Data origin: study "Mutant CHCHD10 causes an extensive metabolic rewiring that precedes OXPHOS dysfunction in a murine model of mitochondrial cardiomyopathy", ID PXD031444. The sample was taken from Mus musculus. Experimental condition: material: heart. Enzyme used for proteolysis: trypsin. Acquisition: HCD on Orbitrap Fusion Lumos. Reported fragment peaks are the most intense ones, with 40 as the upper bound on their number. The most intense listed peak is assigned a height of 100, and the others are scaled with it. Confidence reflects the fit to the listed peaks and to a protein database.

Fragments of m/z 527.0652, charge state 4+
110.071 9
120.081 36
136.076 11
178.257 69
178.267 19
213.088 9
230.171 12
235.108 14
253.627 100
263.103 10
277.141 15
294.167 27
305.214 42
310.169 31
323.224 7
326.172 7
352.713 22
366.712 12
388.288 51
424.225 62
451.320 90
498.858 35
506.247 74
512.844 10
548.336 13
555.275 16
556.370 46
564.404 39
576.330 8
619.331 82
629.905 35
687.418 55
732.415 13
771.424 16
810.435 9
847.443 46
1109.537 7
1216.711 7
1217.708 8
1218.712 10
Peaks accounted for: y1 at 451.320, y2 at 564.404, y3^2+ at 498.858, y4^2+ at 556.370, y5^2+ at 629.905, y6^2+ at 687.418, b2 at 294.167, b4 at 506.247, b4^2+ at 253.627, b5 at 619.331, b5^2+ at 310.169, b6 at 732.415, b6^2+ at 366.712, b7 at 847.443, b7^2+ at 424.225, b9 at 1109.537, b9^2+ at 555.275, b10^2+ at 771.424, b2-17 at 277.141, internal PD at 213.088, internal DF-28 at 235.108, internal DF at 263.103, internal PDL at 326.172, internal DK(tmtpro) at 548.336, internal DFDK(tmtpro) at 810.435, H immonium at 110.071, F immonium at 120.081, cleaved tag at 305.214
Top hit: HRPDLIDFDK(tmtpro)LK(tmtpro)
Assignment confidence: confident
Modified residues: a TMTpro tag on K10 and a TMTpro tag on K12; Calculated monoisotopic mass: 2104.2290 Da; Error: +1.3 ppm; Matched intensity: 80%; Bonds covered: 9 of 11; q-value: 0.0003